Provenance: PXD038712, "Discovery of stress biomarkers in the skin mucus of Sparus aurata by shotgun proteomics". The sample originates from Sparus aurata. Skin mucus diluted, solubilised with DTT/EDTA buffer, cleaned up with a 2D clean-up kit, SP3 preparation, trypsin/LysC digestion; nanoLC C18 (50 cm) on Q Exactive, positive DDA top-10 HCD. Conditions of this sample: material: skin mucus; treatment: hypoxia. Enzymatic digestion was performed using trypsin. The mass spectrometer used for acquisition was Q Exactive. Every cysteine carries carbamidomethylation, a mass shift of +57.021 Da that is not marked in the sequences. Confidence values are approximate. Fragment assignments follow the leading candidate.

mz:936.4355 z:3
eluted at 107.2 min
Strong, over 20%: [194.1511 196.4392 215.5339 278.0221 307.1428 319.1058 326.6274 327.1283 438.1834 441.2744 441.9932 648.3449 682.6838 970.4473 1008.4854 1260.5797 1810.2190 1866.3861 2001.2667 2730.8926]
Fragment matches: 307.1428 -> y2 +CK, 438.1834 -> y3 +M, 1008.4854 -> y8, 319.1058 -> b3 +SCA, 1260.5797 -> b11, 327.1283 -> PND internal
Putative peptide: SCAIDLRQMGQPNDNVVQTLEMCK (0.60)
Neutral mass: 2806.285 Da